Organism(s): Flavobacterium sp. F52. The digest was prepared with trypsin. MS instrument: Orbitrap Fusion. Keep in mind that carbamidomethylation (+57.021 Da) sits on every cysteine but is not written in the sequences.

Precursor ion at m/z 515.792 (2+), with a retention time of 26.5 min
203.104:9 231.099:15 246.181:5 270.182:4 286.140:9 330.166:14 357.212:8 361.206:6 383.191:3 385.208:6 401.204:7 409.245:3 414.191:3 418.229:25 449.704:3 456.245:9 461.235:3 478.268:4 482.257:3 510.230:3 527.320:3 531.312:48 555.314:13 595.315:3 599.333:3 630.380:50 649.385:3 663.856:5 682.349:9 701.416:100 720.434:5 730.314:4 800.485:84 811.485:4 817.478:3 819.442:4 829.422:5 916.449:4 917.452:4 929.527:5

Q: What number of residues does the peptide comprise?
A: It contains 10 residues.

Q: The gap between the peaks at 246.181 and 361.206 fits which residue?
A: Peak-to-peak difference 115.025; matches aspartate (D), residue mass 115.027.

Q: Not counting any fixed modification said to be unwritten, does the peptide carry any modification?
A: Nope.

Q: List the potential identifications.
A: TDIAVLGDVK
Match confidence: firm, 99%
Close rivals: -

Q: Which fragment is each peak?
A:
246.18,y(2)
361.21,y(3)
418.23,y(4)
531.31,y(5)
630.38,y(6)
701.42,y(7)
929.53,y(9)
330.17,b(3)
401.20,b(4)
383.19,b(4)-H2O
482.26,b(5)-H2O
270.18,internal VLG
286.14,internal LGD
385.21,internal VLGD

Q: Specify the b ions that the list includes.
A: b3 and b4.